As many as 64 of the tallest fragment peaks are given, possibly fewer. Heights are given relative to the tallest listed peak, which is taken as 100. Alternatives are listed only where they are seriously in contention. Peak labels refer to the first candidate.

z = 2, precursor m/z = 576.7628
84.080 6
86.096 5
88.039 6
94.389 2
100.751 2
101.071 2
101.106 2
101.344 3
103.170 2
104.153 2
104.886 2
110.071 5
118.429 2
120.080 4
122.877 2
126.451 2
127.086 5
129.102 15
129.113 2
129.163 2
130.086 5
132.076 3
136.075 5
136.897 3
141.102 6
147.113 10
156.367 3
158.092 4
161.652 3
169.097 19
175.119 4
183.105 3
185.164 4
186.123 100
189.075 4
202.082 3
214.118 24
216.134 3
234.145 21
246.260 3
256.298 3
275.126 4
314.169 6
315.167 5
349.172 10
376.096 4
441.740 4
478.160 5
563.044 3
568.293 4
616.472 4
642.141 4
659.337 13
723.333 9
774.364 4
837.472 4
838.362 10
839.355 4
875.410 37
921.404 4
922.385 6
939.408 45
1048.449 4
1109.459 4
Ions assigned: 84.08 [imm(K-NH3)], 86.10 [imm(L/I)], 88.04 [imm(D)], 101.11 [imm(K)], 129.10 [y1-H2O], 130.09 [y1-NH3], 147.11 [y1], 186.12 [a2], 214.12 [b2], 216.13 [y2-H2O], 234.15 [y2], 315.17 [b3], 349.17 [y3], 478.16 [TDM(ox)N internal], 659.34 [y6-CH4SO], 723.33 [y6], 774.36 [y7-CH4SO], 838.36 [y7], 875.41 [y8-CH4SO], 921.40 [y8-H2O], 922.39 [y8-NH3], 939.41 [y8]
Best match: NVTDM(ox)NLDSK
P(correct): 0.99
Mods: oxidation on M5 | Theoretical neutral mass: 1151.5129 Da | Precursor mass error: -1.6 ppm | Explained intensity: 69% | Cleavages seen: 6 of 9 | Observed mass: 1151.511 Da | Residues whose order the peaks leave open: N1-V2, M5-L7

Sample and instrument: In terms of species, the sample is from Prevotella intermedia ATCC 25611 = DSM 20706. Conditions of this sample: strain: ATCC 25611; medium: brain-heart infusion and tryptic soy broth with hemin, vitamin K and cysteine; time: 24 h growth. The peptides come from proteins digested with trypsin. What were the spectra measured on? Orbitrap Fusion Lumos.